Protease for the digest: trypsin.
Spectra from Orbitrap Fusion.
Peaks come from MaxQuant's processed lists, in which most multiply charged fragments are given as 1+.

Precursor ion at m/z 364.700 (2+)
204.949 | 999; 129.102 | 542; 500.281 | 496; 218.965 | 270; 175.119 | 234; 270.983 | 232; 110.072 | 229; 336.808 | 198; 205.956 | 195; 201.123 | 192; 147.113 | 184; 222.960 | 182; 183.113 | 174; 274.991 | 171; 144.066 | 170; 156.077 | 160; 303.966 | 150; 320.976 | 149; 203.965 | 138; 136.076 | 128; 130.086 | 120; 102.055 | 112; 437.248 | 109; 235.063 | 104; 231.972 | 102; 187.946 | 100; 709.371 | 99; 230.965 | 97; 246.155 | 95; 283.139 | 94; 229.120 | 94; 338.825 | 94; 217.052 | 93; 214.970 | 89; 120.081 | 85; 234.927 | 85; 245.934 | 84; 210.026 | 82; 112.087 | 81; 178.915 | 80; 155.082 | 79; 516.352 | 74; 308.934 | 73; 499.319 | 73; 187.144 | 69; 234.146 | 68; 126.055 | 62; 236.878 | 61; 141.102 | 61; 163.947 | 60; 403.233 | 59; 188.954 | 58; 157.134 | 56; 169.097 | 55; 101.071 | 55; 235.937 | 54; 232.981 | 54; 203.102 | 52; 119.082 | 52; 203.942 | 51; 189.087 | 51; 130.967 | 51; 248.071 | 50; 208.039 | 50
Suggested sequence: LDPANAK (confidence 0.80)
Observed mass: 727.385 Da
Identified fragments: {"147.113": "y1", "403.233": "y4", "500.281": "y5", "229.120": "b2", "129.102": "y1-18", "130.086": "y1-17", "201.123": "a2"}